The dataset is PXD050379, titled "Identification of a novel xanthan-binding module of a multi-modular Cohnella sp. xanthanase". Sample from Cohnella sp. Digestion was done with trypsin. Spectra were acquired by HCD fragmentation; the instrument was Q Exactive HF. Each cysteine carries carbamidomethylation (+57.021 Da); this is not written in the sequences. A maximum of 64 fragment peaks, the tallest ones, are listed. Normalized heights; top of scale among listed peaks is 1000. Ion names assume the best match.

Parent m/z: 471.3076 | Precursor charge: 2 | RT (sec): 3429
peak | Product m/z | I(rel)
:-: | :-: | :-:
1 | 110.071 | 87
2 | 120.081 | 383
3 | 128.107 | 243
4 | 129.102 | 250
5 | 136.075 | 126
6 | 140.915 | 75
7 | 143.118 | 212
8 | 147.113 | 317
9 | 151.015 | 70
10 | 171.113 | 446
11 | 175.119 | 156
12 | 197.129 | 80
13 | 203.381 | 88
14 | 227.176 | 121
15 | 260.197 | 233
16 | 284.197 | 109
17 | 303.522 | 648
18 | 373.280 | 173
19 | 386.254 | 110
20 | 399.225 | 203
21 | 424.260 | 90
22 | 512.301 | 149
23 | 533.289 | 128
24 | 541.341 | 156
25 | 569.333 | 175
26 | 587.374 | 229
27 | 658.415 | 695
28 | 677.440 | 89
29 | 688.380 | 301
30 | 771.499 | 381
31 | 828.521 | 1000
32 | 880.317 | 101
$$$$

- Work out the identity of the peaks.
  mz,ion
129.102,y1-H2O
143.118,a2
147.113,y1
171.113,b2
227.176,int LI
260.197,y2
284.197,b3
373.280,y3
386.254,y7^2
399.225,int LADV
569.333,b6
587.374,y5
658.415,y6
771.499,y7
828.521,y8

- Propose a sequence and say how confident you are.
  LGLADVLIK
Estimated probability: 99%
Alternative assignments: none

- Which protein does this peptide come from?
  ABC-2 type transport system ATP-binding protein (DFP98_13177, A0A3D9ICF7, Cohnella phaseoli), residues 150 to 158; it is shared, with other genes numbering 1.

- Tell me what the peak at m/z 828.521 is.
  m/z 828.521, ion y8, the last 8 residues (GLADVLIK), charge 1+.